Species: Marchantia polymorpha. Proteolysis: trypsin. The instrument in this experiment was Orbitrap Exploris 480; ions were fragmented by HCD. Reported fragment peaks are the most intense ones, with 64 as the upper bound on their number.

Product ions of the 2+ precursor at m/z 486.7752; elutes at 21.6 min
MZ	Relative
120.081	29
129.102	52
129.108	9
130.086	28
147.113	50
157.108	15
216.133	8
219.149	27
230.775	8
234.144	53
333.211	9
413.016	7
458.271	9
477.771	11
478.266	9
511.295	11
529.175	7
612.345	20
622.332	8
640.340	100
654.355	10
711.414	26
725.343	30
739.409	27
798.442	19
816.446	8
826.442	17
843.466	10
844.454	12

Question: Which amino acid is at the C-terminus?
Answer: It is lysine (K).

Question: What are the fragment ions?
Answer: 640.340 [b6]; 234.144 [y2]; 129.102 [y1-18]; 147.113 [y1]; 130.086 [y1-17]; 739.409 [b7]; 711.414 [a7]; 612.345 [a6]; 798.442 [y8-18]; 826.442 [b8]; 511.295 [b5]; 477.771 [precursor-18^2]; 478.266 [precursor-17^2]; 333.211 [y3]; 816.446 [y8]; 216.133 [y2-18]; 622.332 [b6-18]

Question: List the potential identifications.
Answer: RPGSLEVSK
Estimated probability: 0.99
Alternative assignments: n/a

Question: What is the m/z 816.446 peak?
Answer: The ion y8 accounts for m/z 816.446: the last 8 residues (PGSLEVSK), charge 1+.

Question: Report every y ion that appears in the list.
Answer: y1, y2, y3 and y8.